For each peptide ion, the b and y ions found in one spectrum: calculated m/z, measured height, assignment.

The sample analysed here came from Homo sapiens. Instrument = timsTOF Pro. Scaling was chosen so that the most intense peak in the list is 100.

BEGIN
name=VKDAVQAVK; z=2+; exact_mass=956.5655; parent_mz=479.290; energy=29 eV
228.17 / 100 b2
414.23 / 40 b4
544.35 / 52 y5
615.38 / 41 y6
712.40 / 76 b7
730.41 / 57 y7
858.50 / 34 y8
END

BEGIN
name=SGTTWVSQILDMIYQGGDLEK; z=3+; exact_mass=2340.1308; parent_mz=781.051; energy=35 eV
347.16 / 100 b4
561.29 / 63 y5
618.31 / 72 y6
632.30 / 62 b6
746.37 / 60 y7
909.43 / 85 y8
960.48 / 52 b9
1022.52 / 44 y9
1153.56 / 39 y10
1188.59 / 27 b11
END

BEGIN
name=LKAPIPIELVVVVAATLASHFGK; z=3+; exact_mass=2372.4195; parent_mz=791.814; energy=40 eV
242.19 / 49 b2
431.77 / 100 b8++
488.26 / 100 y4
501.77 / 86 y10++
523.36 / 52 b5
537.85 / 73 b10++
575.29 / 8 y5
587.38 / 91 b11++
636.92 / 83 b12++
646.33 / 84 y6
686.45 / 34 b13++
733.50 / 52 b7
759.41 / 67 y7
860.46 / 53 y8
862.54 / 80 b8
926.04 / 75 y18++
931.50 / 40 y9
975.62 / 39 b9
1002.54 / 67 y10
1031.11 / 58 y20++
1066.63 / 73 y21++
1101.61 / 52 y11
1173.76 / 45 b11
1200.67 / 38 y12
1299.74 / 83 y13
END